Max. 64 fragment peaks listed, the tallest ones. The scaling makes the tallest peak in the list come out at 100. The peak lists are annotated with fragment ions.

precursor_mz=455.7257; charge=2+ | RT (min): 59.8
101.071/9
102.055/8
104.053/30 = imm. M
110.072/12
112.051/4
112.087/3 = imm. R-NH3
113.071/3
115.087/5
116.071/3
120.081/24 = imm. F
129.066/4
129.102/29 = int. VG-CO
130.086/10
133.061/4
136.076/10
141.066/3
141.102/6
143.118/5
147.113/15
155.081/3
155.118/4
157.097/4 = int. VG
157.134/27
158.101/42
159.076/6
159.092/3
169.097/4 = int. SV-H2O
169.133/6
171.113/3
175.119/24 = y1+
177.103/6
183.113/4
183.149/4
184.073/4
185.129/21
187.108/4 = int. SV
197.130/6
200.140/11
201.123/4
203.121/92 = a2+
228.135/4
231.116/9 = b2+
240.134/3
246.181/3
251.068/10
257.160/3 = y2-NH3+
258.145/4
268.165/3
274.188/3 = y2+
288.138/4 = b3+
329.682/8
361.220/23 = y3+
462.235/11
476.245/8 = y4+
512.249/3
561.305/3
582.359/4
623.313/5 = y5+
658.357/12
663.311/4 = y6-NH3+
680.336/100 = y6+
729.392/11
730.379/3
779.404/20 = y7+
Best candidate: MVGFDSVR
Assignment confidence: 99%
Modifications: none
Molecular formula: C39H63N11O12S
Theoretical neutral mass: 909.4378 Da
Intensity explained: 54%
Cleavages seen: 7 of 7
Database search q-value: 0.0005
Source protein: Ribulose bisphosphate carboxylase small subunit, chloroplastic (RBCS, A0A9D4TMP7)
Location: 147-154
Taxon: Chlorella vulgaris

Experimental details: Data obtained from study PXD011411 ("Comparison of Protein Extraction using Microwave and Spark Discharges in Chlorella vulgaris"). Organism of origin: Chlorella vulgaris. The study compares protein extraction from the green alga Chlorella vulgaris by classical microwave treatment and by a self-developed spark discharge (plasma), and looks at protein modifications to judge which method is gentler. Proteins were recovered from the supernatant and the pellet, processed either directly after treatment or after 2 h incubation on ice. Recorded for this sample: material: whole cells; treatment: spark discharge; extract: pellet; time: directly processed. The proteins had been digested by trypsin. The mass spectrometer used was Q Exactive, with HCD as the fragmentation method.